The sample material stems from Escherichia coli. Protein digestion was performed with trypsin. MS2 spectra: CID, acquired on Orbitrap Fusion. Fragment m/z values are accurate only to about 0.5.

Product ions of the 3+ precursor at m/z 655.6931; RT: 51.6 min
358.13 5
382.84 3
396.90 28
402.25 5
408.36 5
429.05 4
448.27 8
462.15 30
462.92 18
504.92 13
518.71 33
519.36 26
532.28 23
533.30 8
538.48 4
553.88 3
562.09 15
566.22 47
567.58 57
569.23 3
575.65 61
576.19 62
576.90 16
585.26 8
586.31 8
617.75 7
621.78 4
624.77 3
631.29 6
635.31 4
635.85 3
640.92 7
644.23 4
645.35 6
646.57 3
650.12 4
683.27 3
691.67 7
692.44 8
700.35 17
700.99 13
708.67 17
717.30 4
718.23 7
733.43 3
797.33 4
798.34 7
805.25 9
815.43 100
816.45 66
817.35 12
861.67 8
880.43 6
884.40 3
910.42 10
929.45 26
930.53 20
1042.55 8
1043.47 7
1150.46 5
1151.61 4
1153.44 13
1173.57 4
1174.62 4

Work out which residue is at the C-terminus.
Arginine, symbol R.

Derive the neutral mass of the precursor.
In daltons, 1964.057, from (m/z − 1.00728) × 3.

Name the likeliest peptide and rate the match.
  (+229.16)-QAHPEMLNPSVPLFR (99%)

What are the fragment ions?
y4 at 532.28 | y5 at 631.29 | y6 at 718.23 | y7 at 815.43 | y7(2+) at 408.36 | y8 at 929.45 | y9 at 1042.55 | y10 at 1173.57 | b1 at 358.13 | b3 at 566.22 | b5(2+) at 396.90 | b6(2+) at 462.15 | b7(2+) at 518.71 | b8 at 1150.46 | b8(2+) at 576.19 | b11(2+) at 717.30 | b4-18 at 645.35 | y12(2+) or y6-18 at 700.35 | b11-18(2+) or b11-17(2+) at 708.67 | y4 13C at 533.30 | y7 13C at 816.45 | b8 13C at 1151.61 | y10 13C at 1174.62

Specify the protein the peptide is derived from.
Glyoxylate/hydroxypyruvate reductase A (ghrA, P75913), residues 75 to 89.

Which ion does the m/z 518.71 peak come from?
That's b7(2+) at m/z 518.71, in other words the first 7 residues (QAHPEML), charge 2+.

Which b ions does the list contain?
b1, b3, b5, b6, b7, b8 and b11.